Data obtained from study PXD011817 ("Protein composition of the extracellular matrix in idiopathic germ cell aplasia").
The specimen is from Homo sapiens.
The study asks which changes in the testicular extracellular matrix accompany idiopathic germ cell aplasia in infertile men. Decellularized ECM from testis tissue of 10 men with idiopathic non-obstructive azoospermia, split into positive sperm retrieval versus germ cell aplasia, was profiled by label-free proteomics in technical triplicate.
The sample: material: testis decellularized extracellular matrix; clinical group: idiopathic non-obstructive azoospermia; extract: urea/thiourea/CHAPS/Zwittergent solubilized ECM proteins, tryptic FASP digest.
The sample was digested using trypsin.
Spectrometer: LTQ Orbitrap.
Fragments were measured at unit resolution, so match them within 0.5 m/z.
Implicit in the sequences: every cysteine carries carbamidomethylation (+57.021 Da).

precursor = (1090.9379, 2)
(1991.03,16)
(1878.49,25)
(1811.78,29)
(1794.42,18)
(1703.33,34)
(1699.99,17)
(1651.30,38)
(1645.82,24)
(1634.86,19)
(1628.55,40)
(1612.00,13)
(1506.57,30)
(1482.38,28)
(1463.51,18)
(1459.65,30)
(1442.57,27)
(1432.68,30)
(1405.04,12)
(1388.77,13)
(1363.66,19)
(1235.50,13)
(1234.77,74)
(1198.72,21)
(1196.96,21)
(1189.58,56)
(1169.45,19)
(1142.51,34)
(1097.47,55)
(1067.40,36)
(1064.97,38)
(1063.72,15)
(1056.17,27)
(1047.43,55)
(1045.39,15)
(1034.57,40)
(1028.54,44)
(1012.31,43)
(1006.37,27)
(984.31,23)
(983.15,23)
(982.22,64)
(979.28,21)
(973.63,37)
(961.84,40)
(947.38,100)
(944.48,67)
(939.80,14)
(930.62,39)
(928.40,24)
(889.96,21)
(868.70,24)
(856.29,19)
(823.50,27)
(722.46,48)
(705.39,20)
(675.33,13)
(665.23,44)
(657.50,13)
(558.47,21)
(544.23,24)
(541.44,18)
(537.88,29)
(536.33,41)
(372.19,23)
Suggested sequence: KLQCQCEHNTCGESCNR, 99%
Modifications: only the fixed ones; Molecular formula: C81H133N31O32S4; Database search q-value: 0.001; Protein match: Laminin subunit alpha-1 (LAMA1, P25391); Position in protein: 287-303; Precursor neutral mass: 2179.861 Da
Assignments:
536.33: y4
665.23: y5
705.39: y6-NH3
722.46: y6
823.50: b13^2+
947.38: b7
1097.47: y9
1198.72: b9
1234.77: y10
1363.66: y11
1442.57: b11-NH3
1459.65: b11
1645.82: b13
1811.78: y14